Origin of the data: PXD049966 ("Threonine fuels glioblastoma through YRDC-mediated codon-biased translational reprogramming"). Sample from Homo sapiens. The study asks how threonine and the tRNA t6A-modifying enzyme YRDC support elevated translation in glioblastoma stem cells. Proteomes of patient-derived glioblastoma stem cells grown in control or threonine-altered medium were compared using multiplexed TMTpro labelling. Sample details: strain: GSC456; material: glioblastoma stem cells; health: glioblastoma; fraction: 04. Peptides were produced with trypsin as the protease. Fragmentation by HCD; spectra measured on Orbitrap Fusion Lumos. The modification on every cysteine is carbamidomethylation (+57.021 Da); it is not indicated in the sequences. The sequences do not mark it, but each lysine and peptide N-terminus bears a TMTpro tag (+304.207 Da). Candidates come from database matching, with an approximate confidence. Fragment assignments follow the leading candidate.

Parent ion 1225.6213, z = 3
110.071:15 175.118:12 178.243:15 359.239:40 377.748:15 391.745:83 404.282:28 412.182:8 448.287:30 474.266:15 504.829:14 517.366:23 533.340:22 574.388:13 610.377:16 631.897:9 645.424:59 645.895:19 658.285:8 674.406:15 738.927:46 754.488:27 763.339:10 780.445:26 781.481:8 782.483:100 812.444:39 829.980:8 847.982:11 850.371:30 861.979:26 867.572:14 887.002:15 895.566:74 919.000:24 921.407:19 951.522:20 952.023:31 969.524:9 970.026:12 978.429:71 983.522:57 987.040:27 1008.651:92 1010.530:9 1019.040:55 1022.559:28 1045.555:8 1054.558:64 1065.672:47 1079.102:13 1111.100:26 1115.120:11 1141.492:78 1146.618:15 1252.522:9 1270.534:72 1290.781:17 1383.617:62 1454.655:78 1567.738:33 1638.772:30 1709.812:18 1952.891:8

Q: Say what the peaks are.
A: y1 +R (175.118), y3 +IA (359.239), y4 +D (474.266), y6 +CE (763.339), y7 +S (850.371), y8 +A (921.407), y9 +G (978.429), y10 +Y (1141.492), y11 +E (1270.534), y12 +L (1383.617), y13 +A (1454.655), y14 +L (1567.738), y15 +A (1638.772), y16 +A (1709.812), y18 +NE (1952.891), b1 +V (404.282), b2 +L (517.366), b3 +G (574.388), b4 +A (645.424), b5 +H (782.483), b5++ (391.745), b6 +I (895.566), b6++ (448.287), b7 +L (1008.651), b7++ (504.829), b8 +G (1065.672), b8++ (533.340), b10++ +PG (610.377), b11 +A (1290.781), b11++ (645.895), b12++ +G (674.406), b13++ +E (738.927), b14++ +M(+15.99) (812.444), b15++ +V (861.979), b16++ +N (919.000), b17++ +E (983.522), b18++ +A (1019.040), b19++ +A (1054.558), b20++ +L (1111.100), b21++ +A (1146.618), y11-H2O (1252.522), b18-NH3++ (1010.530), b19-H2O++ (1045.555), a5 (754.488), a6 (867.572), internal-PGAGE (412.182), H immonium (110.071)

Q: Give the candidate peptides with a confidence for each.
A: VLGAHILGPGAGEM(+15.99)VNEAALALEYGASCEDIAR - secure

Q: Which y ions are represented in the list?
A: y1, y3, y4, y6, y7, y8, y9, y10, y11, y12, y13, y14, y15, y16 and y18.

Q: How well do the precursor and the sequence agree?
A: Using the theoretical m/z of 1225.6208, one obtains an error of +0.4 ppm.

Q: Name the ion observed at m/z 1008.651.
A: The peak at m/z 1008.651 comes from b7, that is, the first 7 residues (VLGAHIL), charge 1+.